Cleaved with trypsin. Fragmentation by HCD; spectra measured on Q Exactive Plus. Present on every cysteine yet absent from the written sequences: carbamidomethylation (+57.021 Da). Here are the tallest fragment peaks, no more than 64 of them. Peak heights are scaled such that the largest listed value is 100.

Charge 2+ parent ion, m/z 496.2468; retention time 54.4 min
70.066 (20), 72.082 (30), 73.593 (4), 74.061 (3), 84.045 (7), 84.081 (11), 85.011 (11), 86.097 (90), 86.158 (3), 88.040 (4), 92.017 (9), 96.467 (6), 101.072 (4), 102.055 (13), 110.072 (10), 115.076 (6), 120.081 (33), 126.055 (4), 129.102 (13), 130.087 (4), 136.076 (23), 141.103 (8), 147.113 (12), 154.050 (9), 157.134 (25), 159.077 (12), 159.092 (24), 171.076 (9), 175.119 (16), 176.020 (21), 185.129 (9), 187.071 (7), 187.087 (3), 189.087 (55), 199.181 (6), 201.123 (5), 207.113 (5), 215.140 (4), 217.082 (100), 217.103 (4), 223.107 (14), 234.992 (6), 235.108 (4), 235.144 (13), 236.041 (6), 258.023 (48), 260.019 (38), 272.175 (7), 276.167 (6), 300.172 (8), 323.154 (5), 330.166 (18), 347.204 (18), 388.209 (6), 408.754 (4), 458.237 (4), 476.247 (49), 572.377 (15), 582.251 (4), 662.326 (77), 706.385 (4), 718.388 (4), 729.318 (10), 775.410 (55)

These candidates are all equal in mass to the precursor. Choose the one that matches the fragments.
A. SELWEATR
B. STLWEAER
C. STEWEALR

Candidate A: SELWEATR. For the b and y ions, the match counts are 9 for A, 2 for B and 2 for C.

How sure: 99%
Annotated peaks:
ion	m/z
y1 +R	175.12
y2 +T	276.17
y3 +A	347.20
y4 +E	476.25
y5 +W	662.33
y6 +L	775.41
y6^2	388.21
b2 +SE	217.08
b3 +L	330.17
y4-H2O	458.24
y5-NH3^2	323.15
a2	189.09
int. LW-CO	272.18
int. LW	300.17
Imm-T	74.06
Imm-E-H2O	84.05
Imm-L/I	86.10
Imm-E	102.06
Imm-W	159.09